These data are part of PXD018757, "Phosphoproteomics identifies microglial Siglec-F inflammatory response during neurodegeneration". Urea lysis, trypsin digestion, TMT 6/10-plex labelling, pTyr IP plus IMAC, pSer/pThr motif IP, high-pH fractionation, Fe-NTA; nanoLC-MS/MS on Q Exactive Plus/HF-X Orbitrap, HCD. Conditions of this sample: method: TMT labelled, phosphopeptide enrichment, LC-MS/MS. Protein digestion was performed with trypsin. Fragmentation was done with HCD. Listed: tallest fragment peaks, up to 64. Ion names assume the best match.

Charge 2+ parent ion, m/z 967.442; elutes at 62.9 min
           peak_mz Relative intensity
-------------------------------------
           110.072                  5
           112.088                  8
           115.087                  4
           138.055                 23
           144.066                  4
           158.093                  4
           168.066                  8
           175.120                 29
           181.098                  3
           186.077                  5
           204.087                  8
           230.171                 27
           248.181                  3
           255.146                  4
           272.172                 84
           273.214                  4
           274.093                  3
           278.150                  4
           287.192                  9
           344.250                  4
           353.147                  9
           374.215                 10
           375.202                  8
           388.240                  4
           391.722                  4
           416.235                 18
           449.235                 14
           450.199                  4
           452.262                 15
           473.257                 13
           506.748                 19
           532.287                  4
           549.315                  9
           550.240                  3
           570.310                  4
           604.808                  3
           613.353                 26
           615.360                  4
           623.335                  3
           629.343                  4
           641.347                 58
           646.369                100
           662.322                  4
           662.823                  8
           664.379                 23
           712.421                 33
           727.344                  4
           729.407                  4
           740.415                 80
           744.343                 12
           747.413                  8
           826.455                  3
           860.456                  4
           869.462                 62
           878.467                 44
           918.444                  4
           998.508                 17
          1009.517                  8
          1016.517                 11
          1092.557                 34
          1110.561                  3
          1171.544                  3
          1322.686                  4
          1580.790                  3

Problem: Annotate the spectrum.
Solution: 646.369 (y6-H3PO4), 272.172 (y2), 740.415 (b6), 641.347 (b5), 1092.557 (b10-H3PO4), 712.421 (a6), 175.120 (y1), 230.171 (tag ion), 613.353 (a5), 416.235 (b2), 452.262 (y4-H3PO4), 473.257 (b3), 744.343 (y6), 287.192 (b1), 549.315 (y5-H3PO4), 112.088 (imm(R-NH3)), 1009.517 (b9), 918.444 (precursor-H3PO4++), 158.093 (y1-NH3), 255.146 (y2-NH3), 388.240 (a2), 570.310 (b4), 623.335 (b5-H2O), 550.240 (y4)

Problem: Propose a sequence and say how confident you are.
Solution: (+229.16)-GEGPAVPGDT(+79.97)PPPT(+79.97)PR, high